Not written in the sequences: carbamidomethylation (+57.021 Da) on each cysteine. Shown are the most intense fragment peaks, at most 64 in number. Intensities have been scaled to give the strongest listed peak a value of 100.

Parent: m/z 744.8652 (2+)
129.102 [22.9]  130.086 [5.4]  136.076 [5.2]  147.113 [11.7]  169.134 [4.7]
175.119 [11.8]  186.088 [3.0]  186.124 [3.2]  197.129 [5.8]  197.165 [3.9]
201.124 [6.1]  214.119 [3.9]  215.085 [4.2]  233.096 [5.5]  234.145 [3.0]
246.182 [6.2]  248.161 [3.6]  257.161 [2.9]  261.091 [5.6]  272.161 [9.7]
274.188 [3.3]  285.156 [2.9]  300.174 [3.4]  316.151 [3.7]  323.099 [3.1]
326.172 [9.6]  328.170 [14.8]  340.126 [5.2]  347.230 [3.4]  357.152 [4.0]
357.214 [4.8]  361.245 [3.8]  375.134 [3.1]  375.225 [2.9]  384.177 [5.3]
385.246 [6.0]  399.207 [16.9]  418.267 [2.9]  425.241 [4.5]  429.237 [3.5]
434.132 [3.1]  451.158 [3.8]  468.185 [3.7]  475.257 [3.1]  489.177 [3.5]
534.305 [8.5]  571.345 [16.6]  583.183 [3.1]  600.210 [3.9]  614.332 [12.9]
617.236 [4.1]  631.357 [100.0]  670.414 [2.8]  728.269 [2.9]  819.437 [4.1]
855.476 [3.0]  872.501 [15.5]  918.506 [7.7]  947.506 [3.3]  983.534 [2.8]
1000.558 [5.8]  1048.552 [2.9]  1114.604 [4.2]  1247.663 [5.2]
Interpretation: MENNQQIPPYVR
Estimated confidence: confident
Modified residues: none
Backbone bonds with an ion: 8 of 11
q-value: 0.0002
From protein: Inner membrane protein CreD (HMPREF0397_1237, D5RDF2)
Position in protein: 1-12
Taxon: Fusobacterium nucleatum
Fragment annotation: 175.12 -> y1 | 274.19 -> y2 | 534.31 -> y4 | 631.36 -> y5 | 872.50 -> y7 | 1000.56 -> y8 | 1114.60 -> y9 | 261.09 -> b2 | 375.13 -> b3 | 489.18 -> b4 | 617.24 -> b5 | 257.16 -> y2-NH3 | 614.33 -> y5-NH3 | 855.48 -> y7-NH3 | 983.53 -> y8-NH3 | 600.21 -> b5-NH3 | 728.27 -> b6-NH3 | 233.10 -> a2 | 357.15 -> internal-NNQ | 136.08 -> immonium Y

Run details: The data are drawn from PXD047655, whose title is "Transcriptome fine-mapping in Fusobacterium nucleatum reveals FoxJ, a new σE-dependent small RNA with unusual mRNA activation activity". The sample was obtained from Fusobacterium nucleatum subsp. nucleatum ATCC 23726. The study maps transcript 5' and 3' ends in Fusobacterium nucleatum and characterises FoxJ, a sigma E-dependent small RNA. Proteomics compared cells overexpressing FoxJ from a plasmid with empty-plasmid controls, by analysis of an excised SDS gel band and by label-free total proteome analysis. Sample conditions: strain: ATCC 23726; material: cells; genome: NZ_CP028109.1. The peptides result from digestion with trypsin. Acquired on Orbitrap Fusion with HCD.